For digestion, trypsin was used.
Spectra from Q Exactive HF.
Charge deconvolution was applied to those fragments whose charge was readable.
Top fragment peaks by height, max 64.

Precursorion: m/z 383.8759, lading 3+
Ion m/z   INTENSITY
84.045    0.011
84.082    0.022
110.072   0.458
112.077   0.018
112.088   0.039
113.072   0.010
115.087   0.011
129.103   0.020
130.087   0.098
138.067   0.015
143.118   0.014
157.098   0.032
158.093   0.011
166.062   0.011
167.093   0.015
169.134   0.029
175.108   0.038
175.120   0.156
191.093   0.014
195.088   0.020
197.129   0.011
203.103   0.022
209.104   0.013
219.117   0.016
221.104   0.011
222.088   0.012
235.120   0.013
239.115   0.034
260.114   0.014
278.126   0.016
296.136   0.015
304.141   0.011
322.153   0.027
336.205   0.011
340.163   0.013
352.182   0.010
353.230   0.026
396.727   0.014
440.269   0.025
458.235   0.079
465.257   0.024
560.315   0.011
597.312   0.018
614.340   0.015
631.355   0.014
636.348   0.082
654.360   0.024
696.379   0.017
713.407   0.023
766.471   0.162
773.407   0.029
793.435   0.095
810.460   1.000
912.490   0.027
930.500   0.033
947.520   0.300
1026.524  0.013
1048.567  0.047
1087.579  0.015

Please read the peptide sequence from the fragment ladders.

Charge 3+ and m/z 383.8759 put the neutral mass of the precursor at 1148.606 Da.

Series: y; read from: C-terminus; start: water plus a proton (19.018):
y1 175.120: +156.102 = R
y 458.235: +283.115 = a gap that may be P + W (this step gives no order)
y 614.340: +156.105 = R
y 713.407: +99.067 = V
y 810.460: +97.053 = P
y 947.520: +137.060 = H
y 1048.567: +101.047 = T
The last y ion falls 101.05 short of MH+, which corresponds to T

From a start of one proton (1.007), the b ions read from the N-terminal end:
b2 203.103: +202.096 = a gap that may be A + M, or T + T (this step gives no order)
b3 340.163: +137.060 = H

Reading, N- to C-terminus: TTHPVR{283.115}R (unresolved stretches are given as masses).

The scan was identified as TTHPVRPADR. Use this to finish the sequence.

The gap of 283.115 is PAD, calculated 283.117.
The peptide's calculated mass is 1148.605 Da.

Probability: 0.99
Ion assignments:
175.120,y1
458.235,y4
614.340,y5
713.407,y6
810.460,y7
947.520,y8
1048.567,y9
203.103,b2
340.163,b3
158.093,y1-NH3
597.312,y5-NH3
696.379,y6-NH3
793.435,y7-NH3
396.727,y7-H2O^2
930.500,y8-NH3
465.257,y8-H2O^2
322.153,b3-H2O
175.108,a2
169.134,int. PV-CO
197.129,int. PV
221.104,int. TH-H2O
235.120,int. HP
239.115,int. TH
353.230,int. PVR
636.348,int. PVRPAD
110.072,immonium H
112.088,immonium R-NH3